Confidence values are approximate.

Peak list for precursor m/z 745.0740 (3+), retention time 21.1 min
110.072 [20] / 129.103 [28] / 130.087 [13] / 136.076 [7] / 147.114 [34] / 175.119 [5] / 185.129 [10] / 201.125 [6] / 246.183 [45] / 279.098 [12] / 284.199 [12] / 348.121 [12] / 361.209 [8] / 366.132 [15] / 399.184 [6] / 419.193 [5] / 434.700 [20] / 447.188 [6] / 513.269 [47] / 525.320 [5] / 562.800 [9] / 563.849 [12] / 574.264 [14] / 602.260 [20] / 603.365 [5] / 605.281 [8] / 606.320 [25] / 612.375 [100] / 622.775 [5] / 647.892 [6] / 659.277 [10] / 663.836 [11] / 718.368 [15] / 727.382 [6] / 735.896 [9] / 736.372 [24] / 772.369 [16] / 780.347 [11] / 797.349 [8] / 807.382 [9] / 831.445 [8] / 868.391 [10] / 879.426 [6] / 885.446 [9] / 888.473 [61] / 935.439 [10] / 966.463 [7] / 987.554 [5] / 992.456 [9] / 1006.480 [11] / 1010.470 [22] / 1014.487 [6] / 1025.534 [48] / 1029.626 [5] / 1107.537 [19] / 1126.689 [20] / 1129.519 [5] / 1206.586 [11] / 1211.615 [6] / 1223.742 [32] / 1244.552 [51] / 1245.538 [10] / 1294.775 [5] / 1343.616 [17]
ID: GPGAQGGGSQAAAPPGTALKDIAIK
Match confidence: 0.90
Modifications: none
Monoisotopic mass: 2232.1862 Da
Error: +6.2 ppm
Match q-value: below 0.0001
Taxon: Acididesulfobacillus acetoxydans
Precursor neutral mass: 2232.200 Da
Order not fixed by the main ion series: G1-Q10, G16-I24
Fragment ions:
mz,ion
129.103,y1-H2O
130.087,y1-NH3
147.114,y1
563.849,y11(2+)
603.365,y12-H2O(2+)
612.375,y12(2+)
647.892,y13(2+)
797.349,b10
868.391,b11
992.456,b13-H2O
1010.470,b13
1029.626,y10
1107.537,b14
1126.689,y11
1223.742,y12
1294.775,y13
Probably mixed in: YDSVHGILEDDVK, 2+, precursor 745.37. Ions: y2 246.183, b2 279.098, y3 361.209, b3 366.132, b5 602.260, y5 605.281, b6 659.277, y6 718.368, b7 772.369, y7 831.445, b8 885.446, y8 888.473, b9 1014.487, y9 1025.534, b10 1129.519, b11 1244.552, b12 1343.616

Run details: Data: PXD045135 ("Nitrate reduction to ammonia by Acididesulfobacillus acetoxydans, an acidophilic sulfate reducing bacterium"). Taxonomy: Acididesulfobacillus acetoxydans. Conditions of this sample: strain: DSM 29876; material: cells; medium: anoxic basal medium with glycerol and yeast extract; time: mid-exponential phase; treatment: nitrate as electron acceptor (20 mM nitrate). Cleaved with trypsin. The fragmentation method was HCD, and the measurements were made on Orbitrap Exploris 480.